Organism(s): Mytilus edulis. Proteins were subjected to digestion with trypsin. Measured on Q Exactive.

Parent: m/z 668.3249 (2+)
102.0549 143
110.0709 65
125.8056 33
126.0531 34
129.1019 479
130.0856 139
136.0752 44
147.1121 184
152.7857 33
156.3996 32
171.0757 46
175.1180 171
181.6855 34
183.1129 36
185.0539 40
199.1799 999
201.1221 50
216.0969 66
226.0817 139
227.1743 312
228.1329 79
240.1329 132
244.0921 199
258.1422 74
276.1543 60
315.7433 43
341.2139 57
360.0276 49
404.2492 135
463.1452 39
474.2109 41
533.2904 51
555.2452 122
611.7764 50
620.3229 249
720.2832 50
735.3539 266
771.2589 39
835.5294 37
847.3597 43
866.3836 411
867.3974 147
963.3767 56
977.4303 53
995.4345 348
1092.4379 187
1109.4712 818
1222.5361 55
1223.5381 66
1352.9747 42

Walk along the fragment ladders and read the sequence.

The precursor at m/z 668.3249 with charge 2+ has a neutral mass of 1334.635 Da.

y series | from C-terminus | start H2O + H+ (19.018):
y1 147.1121: +128.0943 = K
y2 276.1543: +129.0422 = E
y3 404.2492: +128.0949 = K
y4 533.2904: +129.0412 = E
y5 620.3229: +87.0325 = S
y6 735.3539: +115.0310 = D
y7 866.3836: +131.0297 = M
y8 995.4345: +129.0509 = E
y9 1109.4712: +114.0367 = N
Whole peptide (MH+) minus the last y ion: 226.17 = a gap consistent with L/I + L/I

b series from the N-terminal end, starting value H+ (1.007):
b2 227.1743: +226.1670 = a gap consistent with L/I + L/I
b3 341.2139: +114.0396 = N

Result: [226.1670 Da]NEMDSEKEK, incomplete where a mass is shown.

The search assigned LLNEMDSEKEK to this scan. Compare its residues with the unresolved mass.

Gap 226.1670 -> LL (226.168)
Total: 1334.639 Da calculated, 1334.635 Da from the precursor.

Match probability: 99%
What each peak is:
102.0549 → immonium E
129.1019 → y1-H2O
130.0856 → y1-NH3
147.1121 → y1
199.1799 → a2
216.0969 → internal NE-CO
226.0817 → internal NE-H2O
227.1743 → b2
228.1329 → internal LN
244.0921 → internal NE
258.1422 → y2-H2O
276.1543 → y2
341.2139 → b3
404.2492 → y3
463.1452 → internal EMDS
533.2904 → y4
555.2452 → y9^2+
611.7764 → y10^2+
620.3229 → y5
735.3539 → y6
866.3836 → y7
977.4303 → y8-H2O
995.4345 → y8
1092.4379 → y9-NH3
1109.4712 → y9